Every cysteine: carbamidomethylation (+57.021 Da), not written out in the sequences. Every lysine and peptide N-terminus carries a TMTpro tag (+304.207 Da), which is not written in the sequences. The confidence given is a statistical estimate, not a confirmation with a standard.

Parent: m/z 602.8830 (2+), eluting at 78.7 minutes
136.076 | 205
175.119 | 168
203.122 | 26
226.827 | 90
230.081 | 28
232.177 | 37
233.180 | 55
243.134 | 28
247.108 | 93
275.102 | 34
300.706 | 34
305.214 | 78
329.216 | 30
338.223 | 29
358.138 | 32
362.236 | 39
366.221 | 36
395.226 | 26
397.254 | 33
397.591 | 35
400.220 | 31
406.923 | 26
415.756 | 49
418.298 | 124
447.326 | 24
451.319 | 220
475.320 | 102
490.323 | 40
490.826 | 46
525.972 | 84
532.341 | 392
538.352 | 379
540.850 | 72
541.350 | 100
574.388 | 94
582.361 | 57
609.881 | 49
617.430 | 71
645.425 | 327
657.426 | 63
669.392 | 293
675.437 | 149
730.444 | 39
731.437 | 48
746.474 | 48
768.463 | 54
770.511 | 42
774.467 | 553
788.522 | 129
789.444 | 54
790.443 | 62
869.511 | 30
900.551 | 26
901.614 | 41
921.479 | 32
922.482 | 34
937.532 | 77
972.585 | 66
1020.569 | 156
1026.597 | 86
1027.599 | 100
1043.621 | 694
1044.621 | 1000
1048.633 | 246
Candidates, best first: {"GIVTLLER": "90%"}
Modified residues: only the fixed ones
Formula: C48[13C]7H98N12[15N]2O15
Explained intensity: 13%
Bonds covered: 6 of 7
Order taken from the database: L6-E7
Annotated peaks: 175.119 = y(1), 305.214 = tag ion, 362.236 = b(1), 400.220 = y(3)-NH3, 447.326 = a(2), 475.320 = b(2), 574.388 = b(3), 657.426 = b(4)-H2O, 675.437 = b(4), 730.444 = y(6), 770.511 = b(5)-H2O, 788.522 = b(5)
Probable co-eluting peptide: LNLEYTVMSK/3 at m/z 602.68, with 451.319 = y(1), 532.341 = b(2), 538.352 = y(2), 645.425 = b(3), 669.392 = y(3), 768.463 = y(4), 774.467 = b(4), 869.511 = y(5), 937.532 = b(5)

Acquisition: Digestion: trypsin. Run on Orbitrap Fusion Lumos.